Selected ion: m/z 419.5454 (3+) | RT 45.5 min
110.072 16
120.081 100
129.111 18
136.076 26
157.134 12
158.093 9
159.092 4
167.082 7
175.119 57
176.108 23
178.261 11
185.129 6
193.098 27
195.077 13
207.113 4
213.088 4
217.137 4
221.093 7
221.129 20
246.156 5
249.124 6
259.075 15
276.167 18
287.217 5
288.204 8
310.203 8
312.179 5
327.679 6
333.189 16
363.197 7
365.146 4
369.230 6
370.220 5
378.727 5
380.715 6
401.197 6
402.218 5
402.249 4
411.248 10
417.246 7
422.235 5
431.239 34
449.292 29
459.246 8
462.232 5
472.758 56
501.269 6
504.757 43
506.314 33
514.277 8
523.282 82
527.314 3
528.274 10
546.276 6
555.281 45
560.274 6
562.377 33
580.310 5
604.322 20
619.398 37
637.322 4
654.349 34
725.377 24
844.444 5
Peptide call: FTM(ox)TRPQGFR (0.99)
Formula: C55H85N17O15S; Protein match: ferredoxin--NADP(+) reductase (fpr, Q2K8H4); Protein positions: 36-45; Measured neutral mass: 1255.614 Da
Explained peaks:
  175.119 y1
  604.322 y5
  380.715 y6^2
  431.239 y7^2
  504.757 y8^2
  555.281 y9^2
  249.124 b2
  158.093 y1-17
  844.444 y7-17
  422.235 y7-18^2
  472.758 y8-64^2
  523.282 y9-64^2
  546.276 y9-18^2
  221.129 a2
  120.081 immonium F

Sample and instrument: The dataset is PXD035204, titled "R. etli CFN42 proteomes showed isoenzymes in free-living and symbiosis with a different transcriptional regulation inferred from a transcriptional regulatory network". Sample organism: Rhizobium etli CFN 42. Proteins were cut into peptides with trypsin. The mass spectrometer used was LTQ, with HCD as the fragmentation method.